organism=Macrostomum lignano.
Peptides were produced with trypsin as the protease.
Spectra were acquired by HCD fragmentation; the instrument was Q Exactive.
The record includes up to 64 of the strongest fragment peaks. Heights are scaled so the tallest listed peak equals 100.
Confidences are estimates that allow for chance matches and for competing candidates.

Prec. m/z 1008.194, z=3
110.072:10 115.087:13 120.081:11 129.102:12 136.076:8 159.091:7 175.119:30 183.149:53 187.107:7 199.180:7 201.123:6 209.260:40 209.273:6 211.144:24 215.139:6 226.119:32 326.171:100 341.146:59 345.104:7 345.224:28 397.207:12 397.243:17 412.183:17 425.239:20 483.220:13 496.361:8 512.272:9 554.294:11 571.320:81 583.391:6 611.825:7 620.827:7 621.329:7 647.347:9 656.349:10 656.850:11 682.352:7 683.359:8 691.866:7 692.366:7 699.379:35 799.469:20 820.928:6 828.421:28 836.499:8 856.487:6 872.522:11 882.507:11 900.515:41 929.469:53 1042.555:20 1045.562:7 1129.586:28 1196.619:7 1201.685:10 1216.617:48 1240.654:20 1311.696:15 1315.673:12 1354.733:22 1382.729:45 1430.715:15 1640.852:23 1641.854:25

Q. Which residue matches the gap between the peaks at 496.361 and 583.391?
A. The peaks are 87.030 apart, matching serine (S) with residue mass 87.032.

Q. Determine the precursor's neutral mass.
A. Result 3021.560 Da; calc: (m/z − 1.00728) × 3.

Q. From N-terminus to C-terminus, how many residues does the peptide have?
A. Its length is 28 residues.

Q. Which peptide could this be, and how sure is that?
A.
#1 LRLLSSETPQDAAPIDVSSLTEQPEGIR (0.99)

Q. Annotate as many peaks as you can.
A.
  175.119 y1
  345.224 y3
  571.320 y5
  699.379 y6
  828.421 y7
  929.469 y8
  1042.555 y9
  1129.586 y10
  1216.617 y11
  1430.715 y13
  1640.852 y15
  820.928 y15++
  496.361 b4
  583.391 b5
  799.469 b7
  900.515 b8
  1240.654 b11
  620.827 b11++
  1311.696 b12
  656.349 b12++
  1382.729 b13
  691.866 b13++
  554.294 y5-NH3
  682.352 y6-NH3
  882.507 b8-H2O
  611.825 b11-H2O++
  647.347 b12-H2O++
  683.359 b13-NH3++
  872.522 a8
  1354.733 a13
  183.149 int PI-CO
  187.107 int VS
  201.123 int LS
  211.144 int PI
  215.139 int LT
  226.119 int PQ
  326.171 int PID
  341.146 int PQD
  397.207 int APID
  412.183 int PQDA
  425.239 int PIDV
  483.220 int PQDAA
  512.272 int PIDVS
  621.329 b11++ isotope
  656.850 b12++ isotope
  692.366 b13++ isotope
  1641.854 y15 isotope

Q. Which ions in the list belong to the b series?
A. b4, b5, b7, b8, b11, b12 and b13.